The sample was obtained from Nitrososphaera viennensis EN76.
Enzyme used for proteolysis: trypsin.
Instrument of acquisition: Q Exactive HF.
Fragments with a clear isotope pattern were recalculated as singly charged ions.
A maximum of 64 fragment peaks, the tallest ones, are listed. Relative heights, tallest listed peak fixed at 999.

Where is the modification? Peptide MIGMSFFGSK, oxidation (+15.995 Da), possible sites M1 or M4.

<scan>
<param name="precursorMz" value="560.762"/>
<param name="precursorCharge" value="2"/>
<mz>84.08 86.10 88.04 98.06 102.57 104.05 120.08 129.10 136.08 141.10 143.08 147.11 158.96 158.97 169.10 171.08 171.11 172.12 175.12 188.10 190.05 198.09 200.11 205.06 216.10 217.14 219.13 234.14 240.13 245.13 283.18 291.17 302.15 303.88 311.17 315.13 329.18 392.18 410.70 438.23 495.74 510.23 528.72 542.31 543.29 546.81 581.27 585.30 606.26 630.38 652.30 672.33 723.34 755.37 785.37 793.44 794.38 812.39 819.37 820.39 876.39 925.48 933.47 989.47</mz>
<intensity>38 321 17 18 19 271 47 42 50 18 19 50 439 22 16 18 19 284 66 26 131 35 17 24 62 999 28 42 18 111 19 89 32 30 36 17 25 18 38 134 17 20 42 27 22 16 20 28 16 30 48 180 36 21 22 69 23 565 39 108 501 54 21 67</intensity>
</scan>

The fragment evidence, b2 at 245.13, y8 at 876.39 and y9 at 989.47, agrees with M4 but not with M1. Modified at M4: MIGM[Oxidation]SFFGSK.

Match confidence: 0.99
Explained peaks: 217.14 is a2; 812.39 is y8-CH4SO; 876.39 is y8; 86.10 is immonium L/I; 104.05 is immonium M; 672.33 is y6; 438.23 is y4; 245.13 is b2; 291.17 is y3; 989.47 is y9; 925.48 is y9-CH4SO; 147.11 is y1; 120.08 is immonium F; 129.10 is y1-H2O; 234.14 is y2; 819.37 is y7; 84.08 is immonium K-NH3; 302.15 is b3; 585.30 is y5; 205.06 is int. GM[Oxidation]; 755.37 is y7-CH4SO; 171.11 is int. IG